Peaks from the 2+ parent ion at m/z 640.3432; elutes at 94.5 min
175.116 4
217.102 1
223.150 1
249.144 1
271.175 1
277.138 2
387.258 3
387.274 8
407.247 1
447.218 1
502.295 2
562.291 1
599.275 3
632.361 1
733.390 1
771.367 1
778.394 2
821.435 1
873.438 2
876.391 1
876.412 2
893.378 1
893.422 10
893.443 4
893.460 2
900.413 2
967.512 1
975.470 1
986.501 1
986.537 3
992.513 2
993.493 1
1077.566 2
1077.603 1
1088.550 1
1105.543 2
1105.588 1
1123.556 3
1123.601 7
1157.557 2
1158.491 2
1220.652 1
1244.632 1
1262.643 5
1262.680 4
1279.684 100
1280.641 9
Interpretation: RHIQNEDVLR
Chance of being right: 99%
Mods: none
Chemical formula: C53H90N20O17
Backbone bonds with an ion: 6 of 9
From protein: Pyridoxine 5'-phosphate synthase (pdxJ, Q9ZJ29)
Taxon: Helicobacter pylori
Observed mass: 1278.672 Da
Matched peaks: 175.116 [y(1)]; 387.274 [y(3)]; 502.295 [y(4)]; 873.438 [y(7)]; 986.537 [y(8)]; 1123.601 [y(9)]; 562.291 [y(9)++]; 407.247 [b(3)]; 778.394 [b(6)]; 893.422 [b(7)]; 447.218 [b(7)++]; 1105.588 [b(9)]; 271.175 [y(2)-NH3]; 277.138 [b(2)-NH3]; 876.391 [b(7)-NH3]; 975.470 [b(8)-NH3]; 1088.550 [b(9)-NH3]; 1279.684 [parent]

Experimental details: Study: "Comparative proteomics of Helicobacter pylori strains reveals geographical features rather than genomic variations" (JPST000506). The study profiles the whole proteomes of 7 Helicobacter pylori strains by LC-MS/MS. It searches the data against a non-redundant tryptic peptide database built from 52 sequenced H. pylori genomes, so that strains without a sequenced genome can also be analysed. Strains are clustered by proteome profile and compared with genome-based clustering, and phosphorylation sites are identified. Sample details: organism: Helicobacter pylori. For digestion, trypsin was used.